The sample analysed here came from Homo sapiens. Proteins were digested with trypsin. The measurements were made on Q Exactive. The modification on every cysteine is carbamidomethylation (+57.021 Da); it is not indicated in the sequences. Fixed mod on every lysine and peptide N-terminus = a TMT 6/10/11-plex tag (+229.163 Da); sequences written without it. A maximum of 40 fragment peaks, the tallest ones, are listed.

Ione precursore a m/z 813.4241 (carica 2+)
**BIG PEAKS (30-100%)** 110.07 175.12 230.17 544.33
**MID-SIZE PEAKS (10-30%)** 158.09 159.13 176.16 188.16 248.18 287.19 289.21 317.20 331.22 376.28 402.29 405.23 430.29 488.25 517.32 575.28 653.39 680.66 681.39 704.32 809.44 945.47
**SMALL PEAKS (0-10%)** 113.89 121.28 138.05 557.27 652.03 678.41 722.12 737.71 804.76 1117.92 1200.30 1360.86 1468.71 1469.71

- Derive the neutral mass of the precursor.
  Neutral mass: 1624.834 Da; formula: (m/z − 1.00728) × 2.

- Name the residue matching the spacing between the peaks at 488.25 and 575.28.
  A residue mass of 87.03, that of serine (S), matches the observed gap of 87.03.

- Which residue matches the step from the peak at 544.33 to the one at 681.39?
  Observed 137.06, residue mass 137.06, matched to histidine (H).

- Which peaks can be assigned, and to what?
  175.12 (y1 +R) | 488.25 (y4 +PSE) | 575.28 (y5 +S) | 704.32 (y6 +E) | 945.47 (y8 +QI) | 317.20 (b1 +S) | 430.29 (b2 +I) | 544.33 (b3 +N) | 681.39 (b4 +H) | 809.44 (b5 +Q) | 158.09 (y1-NH3) | 557.27 (y5-H2O) | 289.21 (a1) | 402.29 (a2) | 653.39 (a4) | 110.07 (immonium H) | 230.17 (whole tag)

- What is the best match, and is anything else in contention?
  SINHQIESPSER (prob. 0.99)